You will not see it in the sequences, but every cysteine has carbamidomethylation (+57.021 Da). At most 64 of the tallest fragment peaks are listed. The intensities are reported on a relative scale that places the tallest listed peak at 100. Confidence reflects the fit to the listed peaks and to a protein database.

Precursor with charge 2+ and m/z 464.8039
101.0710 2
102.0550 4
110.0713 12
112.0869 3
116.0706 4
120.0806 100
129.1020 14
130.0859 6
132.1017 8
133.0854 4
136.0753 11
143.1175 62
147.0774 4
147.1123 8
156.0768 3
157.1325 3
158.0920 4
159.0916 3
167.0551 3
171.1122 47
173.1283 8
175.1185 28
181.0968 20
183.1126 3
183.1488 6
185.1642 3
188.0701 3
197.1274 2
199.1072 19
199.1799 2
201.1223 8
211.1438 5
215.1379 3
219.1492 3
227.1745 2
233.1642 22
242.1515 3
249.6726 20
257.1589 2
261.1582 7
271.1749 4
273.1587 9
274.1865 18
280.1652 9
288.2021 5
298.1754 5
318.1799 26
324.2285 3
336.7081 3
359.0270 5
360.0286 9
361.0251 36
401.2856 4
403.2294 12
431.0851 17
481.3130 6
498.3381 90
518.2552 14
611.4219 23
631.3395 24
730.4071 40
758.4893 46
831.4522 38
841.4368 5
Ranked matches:
1. GIFLPILR: probable, 95%
Formula: C46H77N11O9 | Monoisotopic mass: 927.5906 Da | Mass error: +2.9 ppm | Matched intensity: 56% | Bonds covered: 6 of 7
Matched peaks:
- immonium R-NH3, 112.0869
- immonium F, 120.0806
- a2, 143.1175
- y1-NH3, 158.0920
- b2, 171.1122
- y1, 175.1185
- internal-LP-CO, 183.1488
- internal-IL-CO, 199.1799
- internal-LP, 211.1438
- internal-IL, 227.1745
- internal-IF-CO, 233.1642
- y4++, 249.6726
- internal-IF, 261.1582
- y2-NH3, 271.1749
- y2, 288.2021
- b3, 318.1799
- internal-LPI, 324.2285
- y3, 401.2856
- y4-NH3, 481.3130
- y4, 498.3381
- y5, 611.4219
- y6, 758.4893

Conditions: Digestion: trypsin. How were the spectra acquired? On Q Exactive, using HCD.